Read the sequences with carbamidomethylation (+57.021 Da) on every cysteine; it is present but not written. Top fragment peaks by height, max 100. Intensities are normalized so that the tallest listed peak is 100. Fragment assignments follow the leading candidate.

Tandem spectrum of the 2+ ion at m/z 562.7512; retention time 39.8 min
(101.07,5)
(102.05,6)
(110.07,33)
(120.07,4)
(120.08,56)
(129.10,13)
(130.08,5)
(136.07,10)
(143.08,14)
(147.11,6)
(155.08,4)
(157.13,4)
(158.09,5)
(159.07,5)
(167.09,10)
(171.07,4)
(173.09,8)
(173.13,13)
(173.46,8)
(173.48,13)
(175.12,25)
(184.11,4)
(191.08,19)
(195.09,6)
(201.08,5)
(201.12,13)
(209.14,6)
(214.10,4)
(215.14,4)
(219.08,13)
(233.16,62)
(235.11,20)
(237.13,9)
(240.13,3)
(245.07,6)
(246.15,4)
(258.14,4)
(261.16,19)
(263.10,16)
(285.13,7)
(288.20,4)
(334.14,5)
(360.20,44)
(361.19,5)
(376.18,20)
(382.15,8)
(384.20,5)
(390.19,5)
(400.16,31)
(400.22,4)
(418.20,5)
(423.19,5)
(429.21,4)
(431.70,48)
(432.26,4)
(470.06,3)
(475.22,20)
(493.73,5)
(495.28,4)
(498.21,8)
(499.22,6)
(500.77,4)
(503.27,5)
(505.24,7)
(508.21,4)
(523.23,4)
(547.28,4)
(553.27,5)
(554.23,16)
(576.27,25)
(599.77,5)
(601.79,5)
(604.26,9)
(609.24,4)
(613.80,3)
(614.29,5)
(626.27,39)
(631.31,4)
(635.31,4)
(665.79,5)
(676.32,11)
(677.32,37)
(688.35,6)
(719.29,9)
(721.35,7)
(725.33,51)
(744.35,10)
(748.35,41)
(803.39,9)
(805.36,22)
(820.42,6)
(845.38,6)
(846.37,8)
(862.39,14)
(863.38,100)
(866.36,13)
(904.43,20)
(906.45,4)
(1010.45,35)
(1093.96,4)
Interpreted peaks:
175.12 → y1 +R
498.21 → y3 +CY
626.27 → y4 +Q
725.33 → y5 +V
862.39 → y6 +H
431.70 → y6++
505.24 → y7++ +F
263.10 → b2 +DF
400.16 → b3 +H
499.22 → b4 +V
158.09 → y1-NH3
609.24 → y4-NH3
423.19 → y6-NH3++
382.15 → b3-H2O
235.11 → a2
554.23 → p-NH3++
384.20 → FHV internal
101.07 → Imm-Q
110.07 → Imm-H
120.08 → Imm-F
136.07 → Imm-Y
Leading candidate: DFHVQCYR (0.99)
Monoisotopic mass: 1123.4869 Da
Mass error: +0.8 ppm
Backbone bonds with an ion: 6 of 7
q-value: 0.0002
Observed mass: 1123.488 Da
Residues the ladder does not order: C6-Y7

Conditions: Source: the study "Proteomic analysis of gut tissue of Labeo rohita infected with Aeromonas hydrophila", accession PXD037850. Sample source (organism): Labeo rohita. Sample details: material: intestine tissue; treatment: vehicle (PBS injection); time: 48 hours post infection. Proteins were subjected to digestion with trypsin. Which instrument and fragmentation? Orbitrap Fusion and HCD.